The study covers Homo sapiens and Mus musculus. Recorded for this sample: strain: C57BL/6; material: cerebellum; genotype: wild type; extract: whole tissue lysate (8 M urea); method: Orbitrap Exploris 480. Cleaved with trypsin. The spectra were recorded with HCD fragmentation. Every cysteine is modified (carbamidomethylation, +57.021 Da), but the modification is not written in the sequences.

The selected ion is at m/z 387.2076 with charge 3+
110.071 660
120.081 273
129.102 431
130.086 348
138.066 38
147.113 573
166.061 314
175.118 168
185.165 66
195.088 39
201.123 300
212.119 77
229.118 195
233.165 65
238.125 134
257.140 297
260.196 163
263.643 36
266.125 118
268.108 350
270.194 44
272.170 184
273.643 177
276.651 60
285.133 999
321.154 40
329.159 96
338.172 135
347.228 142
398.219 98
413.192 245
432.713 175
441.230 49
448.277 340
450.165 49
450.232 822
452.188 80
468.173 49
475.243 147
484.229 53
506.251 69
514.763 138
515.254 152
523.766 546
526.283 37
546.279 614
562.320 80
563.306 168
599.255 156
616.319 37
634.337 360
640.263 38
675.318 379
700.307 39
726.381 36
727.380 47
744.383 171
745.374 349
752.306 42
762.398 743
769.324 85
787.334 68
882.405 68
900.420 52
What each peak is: 147.11 -> y1, 260.20 -> y2, 347.23 -> y3, 448.28 -> y4, 563.31 -> y5, 634.34 -> y6, 762.40 -> y7, 450.23 -> y8(2+), 523.77 -> y9(2+), 398.22 -> b3, 263.64 -> b4(2+), 900.42 -> b8, 129.10 -> y1-H2O, 130.09 -> y1-NH3, 546.28 -> y5-NH3, 273.64 -> y5-NH3(2+), 744.38 -> y7-H2O, 745.37 -> y7-NH3, 441.23 -> y8-H2O(2+), 514.76 -> y9-H2O(2+), 515.25 -> y9-NH3(2+), 882.41 -> b8-H2O, 233.17 -> a2, 201.12 -> int. SL, 257.14 -> int. FH-CO, 266.13 -> int. HQ, 285.13 -> int. FH, 413.19 -> int. FHQ, 452.19 -> int. HQAD, 484.23 -> int. FHQA, 110.07 -> imm. H, 120.08 -> imm. F
Match: IFHQADTSLK [firm]
Formula: C52H82N14O16 | Error: -2.0 ppm | Intensity explained: 74% | Backbone bonds with an ion: 9 of 9 | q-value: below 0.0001 | Taxon: Mus musculus